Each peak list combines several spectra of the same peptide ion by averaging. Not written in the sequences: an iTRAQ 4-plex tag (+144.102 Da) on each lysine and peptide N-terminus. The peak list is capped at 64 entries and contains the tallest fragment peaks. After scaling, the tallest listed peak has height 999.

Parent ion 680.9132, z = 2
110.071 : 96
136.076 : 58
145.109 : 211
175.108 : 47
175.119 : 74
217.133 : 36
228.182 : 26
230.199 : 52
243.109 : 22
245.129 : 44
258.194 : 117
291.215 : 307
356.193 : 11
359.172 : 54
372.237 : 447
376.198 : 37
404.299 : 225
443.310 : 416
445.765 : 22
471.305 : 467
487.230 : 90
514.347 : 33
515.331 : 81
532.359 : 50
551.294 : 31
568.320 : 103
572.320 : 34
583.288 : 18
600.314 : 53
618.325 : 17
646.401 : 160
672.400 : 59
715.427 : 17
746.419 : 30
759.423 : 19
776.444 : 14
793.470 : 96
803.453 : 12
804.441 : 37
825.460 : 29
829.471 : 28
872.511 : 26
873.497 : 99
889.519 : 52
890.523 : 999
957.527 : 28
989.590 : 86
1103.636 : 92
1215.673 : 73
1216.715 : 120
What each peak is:
145.11 whole tag
217.13 int. PF-CO
230.20 a1
243.11 int. NQ
245.13 int. PF
258.19 b1
291.22 y1
356.19 int. NQL
359.17 int. PFN
372.24 b2
404.30 y2
443.31 a3
445.77 y6 2+
471.31 b3
487.23 int. PFNQ
514.35 y3-H2O
515.33 y3-NH3
532.36 y3
600.31 int. PFNQL
646.40 y4
672.40 precursor-NH3 2+
715.43 b5
776.44 y5-NH3
793.47 y5
829.47 b6
873.50 y6-NH3
890.52 y6
957.53 b7
989.59 y7
1103.64 y8
Call: LNVPFNQLK - 99%
Modified residues: only the fixed ones
Intensity explained: 82%
Order not shown by the fragments: none

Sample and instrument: Species: Plasmodium falciparum. The fragments were produced by HCD.